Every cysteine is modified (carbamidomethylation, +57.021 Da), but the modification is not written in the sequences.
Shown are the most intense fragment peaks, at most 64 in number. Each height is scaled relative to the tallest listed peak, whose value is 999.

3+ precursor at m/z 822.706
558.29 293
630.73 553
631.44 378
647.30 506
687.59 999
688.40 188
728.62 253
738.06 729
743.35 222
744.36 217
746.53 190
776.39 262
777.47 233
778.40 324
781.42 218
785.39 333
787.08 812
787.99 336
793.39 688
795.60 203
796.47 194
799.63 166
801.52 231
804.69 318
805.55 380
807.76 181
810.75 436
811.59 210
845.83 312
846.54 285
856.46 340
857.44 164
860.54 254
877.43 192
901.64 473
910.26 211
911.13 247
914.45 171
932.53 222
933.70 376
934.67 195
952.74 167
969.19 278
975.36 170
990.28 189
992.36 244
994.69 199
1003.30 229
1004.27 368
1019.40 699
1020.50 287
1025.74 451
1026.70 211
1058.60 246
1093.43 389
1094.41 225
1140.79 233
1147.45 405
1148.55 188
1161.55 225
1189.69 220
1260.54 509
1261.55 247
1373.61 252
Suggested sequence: AALNDEELYQIITDTEGEQNEA
Conf.: 0.90
Explained intensity: 44% | Bond coverage: 10 of 21 | Neutral mass: 2465.096 Da
Labelled peaks: 687.59 b12²⁺ | 738.06 b13²⁺ | 1019.40 b9 | 630.73 b11²⁺ | 1260.54 b11 | 647.30 y6 | 901.64 b16-H2O²⁺ | 1147.45 b10 | 1093.43 y10 | 856.46 b8 | 845.83 b15²⁺ | 1020.50 b9 isotope | 776.39 y7 | 1373.61 b12 | 1261.55 b11 isotope | 1058.60 b19-H2O²⁺ | 992.36 y9 | 1094.41 y10 isotope | 743.35 b7 | 795.60 b14²⁺ | 877.43 y8 | 1148.55 b10 isotope | 975.36 y9-NH3 | 857.44 b8 isotope

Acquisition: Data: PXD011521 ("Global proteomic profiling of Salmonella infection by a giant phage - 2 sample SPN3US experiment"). The digesting enzyme was trypsin. The peptides were measured on LTQ Orbitrap Velos. Fragment masses are of low resolution, good to about 0.5 m/z.